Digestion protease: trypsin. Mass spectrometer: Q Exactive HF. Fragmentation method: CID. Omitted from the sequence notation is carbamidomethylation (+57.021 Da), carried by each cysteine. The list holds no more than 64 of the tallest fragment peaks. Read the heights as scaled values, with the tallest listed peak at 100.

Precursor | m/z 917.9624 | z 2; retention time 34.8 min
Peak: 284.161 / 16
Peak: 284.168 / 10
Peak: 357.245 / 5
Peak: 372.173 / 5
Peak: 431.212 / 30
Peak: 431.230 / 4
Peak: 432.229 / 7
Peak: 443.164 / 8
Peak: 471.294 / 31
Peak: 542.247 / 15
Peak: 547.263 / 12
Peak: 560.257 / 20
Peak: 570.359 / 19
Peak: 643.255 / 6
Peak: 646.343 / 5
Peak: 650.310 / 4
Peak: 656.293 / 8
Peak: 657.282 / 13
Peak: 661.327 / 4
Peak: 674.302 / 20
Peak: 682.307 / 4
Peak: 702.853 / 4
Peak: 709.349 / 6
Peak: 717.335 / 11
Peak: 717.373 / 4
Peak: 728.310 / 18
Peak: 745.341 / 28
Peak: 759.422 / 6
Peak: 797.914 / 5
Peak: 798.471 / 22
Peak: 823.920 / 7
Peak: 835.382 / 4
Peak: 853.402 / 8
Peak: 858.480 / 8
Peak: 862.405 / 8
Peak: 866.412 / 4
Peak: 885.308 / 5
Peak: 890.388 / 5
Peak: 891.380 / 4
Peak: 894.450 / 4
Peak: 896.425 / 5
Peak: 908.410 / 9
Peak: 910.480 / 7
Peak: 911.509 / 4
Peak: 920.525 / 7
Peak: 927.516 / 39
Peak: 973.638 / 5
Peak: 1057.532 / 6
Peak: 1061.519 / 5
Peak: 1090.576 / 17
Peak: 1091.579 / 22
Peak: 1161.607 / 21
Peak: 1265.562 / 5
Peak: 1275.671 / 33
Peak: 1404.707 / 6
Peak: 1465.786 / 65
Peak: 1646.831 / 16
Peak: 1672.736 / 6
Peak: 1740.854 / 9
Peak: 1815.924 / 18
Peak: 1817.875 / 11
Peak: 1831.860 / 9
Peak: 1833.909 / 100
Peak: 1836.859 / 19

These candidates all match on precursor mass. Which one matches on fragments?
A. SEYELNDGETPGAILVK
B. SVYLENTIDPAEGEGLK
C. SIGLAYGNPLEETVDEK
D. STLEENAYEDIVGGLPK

Choice D, STLEENAYEDIVGGLPK.

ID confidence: high
Explained peaks:
m/z 357.245: y3
m/z 471.294: y5
m/z 570.359: y6
m/z 798.471: y8
m/z 927.516: y9
m/z 1090.576: y10
m/z 1161.607: y11
m/z 1275.671: y12
m/z 1404.707: y13
m/z 702.853: y13^2
m/z 1646.831: y15
m/z 823.920: y15^2
m/z 431.212: b4
m/z 560.257: b5
m/z 674.302: b6
m/z 745.341: b7
m/z 908.410: b8
m/z 1265.562: b11
m/z 910.480: y9-NH3
m/z 284.161: b3-H2O
m/z 542.247: b5-H2O
m/z 656.293: b6-H2O
m/z 657.282: b6-NH3
m/z 728.310: b7-NH3
m/z 890.388: b8-H2O
m/z 891.380: b8-NH3
m/z 1091.579: y10 13C